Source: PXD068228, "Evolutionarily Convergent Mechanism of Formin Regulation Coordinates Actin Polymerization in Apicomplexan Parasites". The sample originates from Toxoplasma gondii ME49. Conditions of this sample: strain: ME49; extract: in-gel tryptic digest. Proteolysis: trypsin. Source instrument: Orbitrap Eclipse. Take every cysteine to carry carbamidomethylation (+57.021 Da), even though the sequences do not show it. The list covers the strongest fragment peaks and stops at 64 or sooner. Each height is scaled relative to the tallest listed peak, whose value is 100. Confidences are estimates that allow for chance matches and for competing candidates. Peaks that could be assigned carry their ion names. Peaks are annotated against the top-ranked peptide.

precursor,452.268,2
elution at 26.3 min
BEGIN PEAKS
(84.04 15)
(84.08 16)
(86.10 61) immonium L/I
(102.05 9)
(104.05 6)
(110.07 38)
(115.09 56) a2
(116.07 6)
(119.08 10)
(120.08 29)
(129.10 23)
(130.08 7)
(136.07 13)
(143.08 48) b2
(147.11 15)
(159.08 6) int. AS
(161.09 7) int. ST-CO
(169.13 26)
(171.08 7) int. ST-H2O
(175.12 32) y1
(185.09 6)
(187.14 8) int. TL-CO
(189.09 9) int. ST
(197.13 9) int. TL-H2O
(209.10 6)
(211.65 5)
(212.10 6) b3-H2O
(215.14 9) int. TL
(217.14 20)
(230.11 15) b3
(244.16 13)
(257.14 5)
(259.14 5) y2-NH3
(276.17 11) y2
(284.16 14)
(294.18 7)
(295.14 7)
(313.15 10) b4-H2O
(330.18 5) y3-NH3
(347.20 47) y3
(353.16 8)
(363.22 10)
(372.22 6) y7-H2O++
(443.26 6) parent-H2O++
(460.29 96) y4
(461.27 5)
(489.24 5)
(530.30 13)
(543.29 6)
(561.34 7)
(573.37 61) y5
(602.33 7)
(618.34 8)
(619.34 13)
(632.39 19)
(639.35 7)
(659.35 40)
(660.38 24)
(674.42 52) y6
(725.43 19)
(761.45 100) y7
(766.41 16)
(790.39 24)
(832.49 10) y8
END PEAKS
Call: AASTLLATR [99%]
PTMs: none; Cleavages seen: 8 of 8; Source protein: DEAD/DEAH box helicase domain-containing protein (TGME49_294350, A0A125YTI6); Protein positions: 2232-2240; Species: Toxoplasma gondii; Neutral mass: 902.521 Da; Stretches of unproven order: none